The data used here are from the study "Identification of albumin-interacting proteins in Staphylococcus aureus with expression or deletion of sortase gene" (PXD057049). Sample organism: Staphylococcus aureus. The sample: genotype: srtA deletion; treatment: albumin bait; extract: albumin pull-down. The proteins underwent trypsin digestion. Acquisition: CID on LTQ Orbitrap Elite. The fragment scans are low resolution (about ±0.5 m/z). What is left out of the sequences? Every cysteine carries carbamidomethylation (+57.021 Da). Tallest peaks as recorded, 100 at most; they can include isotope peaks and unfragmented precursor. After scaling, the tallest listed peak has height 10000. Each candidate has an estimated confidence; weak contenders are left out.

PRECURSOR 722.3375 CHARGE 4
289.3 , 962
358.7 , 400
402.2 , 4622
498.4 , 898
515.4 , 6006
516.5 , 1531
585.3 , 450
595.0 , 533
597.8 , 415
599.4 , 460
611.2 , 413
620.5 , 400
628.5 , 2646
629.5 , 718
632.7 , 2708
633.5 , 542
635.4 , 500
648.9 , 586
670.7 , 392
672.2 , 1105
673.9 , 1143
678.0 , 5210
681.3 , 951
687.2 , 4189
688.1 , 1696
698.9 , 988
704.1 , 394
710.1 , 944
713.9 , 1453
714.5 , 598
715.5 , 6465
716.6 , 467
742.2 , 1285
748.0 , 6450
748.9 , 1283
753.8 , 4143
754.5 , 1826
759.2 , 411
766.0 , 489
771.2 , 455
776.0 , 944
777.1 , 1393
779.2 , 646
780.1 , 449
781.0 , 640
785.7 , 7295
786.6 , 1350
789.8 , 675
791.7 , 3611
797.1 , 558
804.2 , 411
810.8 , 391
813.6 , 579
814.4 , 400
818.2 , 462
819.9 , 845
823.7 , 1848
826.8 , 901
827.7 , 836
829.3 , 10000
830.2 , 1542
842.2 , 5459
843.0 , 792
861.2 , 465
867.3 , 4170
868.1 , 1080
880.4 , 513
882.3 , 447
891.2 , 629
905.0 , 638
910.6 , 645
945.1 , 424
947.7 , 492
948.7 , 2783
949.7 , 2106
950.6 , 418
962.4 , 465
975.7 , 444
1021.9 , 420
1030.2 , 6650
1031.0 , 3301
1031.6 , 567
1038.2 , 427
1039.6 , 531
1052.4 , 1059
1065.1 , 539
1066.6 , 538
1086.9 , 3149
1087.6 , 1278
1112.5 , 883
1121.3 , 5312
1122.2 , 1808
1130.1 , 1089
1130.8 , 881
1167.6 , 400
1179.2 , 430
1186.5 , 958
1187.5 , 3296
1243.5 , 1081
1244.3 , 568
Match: CCTKPE(me)SERMPCTEDYLSLILNR (0.25); CCTKPESE(me)RMPCTEDYLSLILNR (0.25); CCTKPESER(me)MPCTEDYLSLILNR (0.15); CCTK(me)PESERMPCTEDYLSLILNR (0.10)
These differ only in where the modification sits.
Fragment ions (top candidate):
ion	m/z
y2	289.3
y3	402.2
y4-NH3	498.4
y4	515.4
y4 isotope	516.5
y5	628.5
y5 isotope	629.5
b16+++ or b11-H2O++	687.2
y6	715.5
y6 isotope	716.6
b18+++	753.8
b12++	776.0
b19+++	791.7
b13++	826.8
b20+++	829.3
b15++	948.7
b16++	1030.2
b17++	1086.9
b18++	1130.1
b19++	1186.5
b20++	1243.5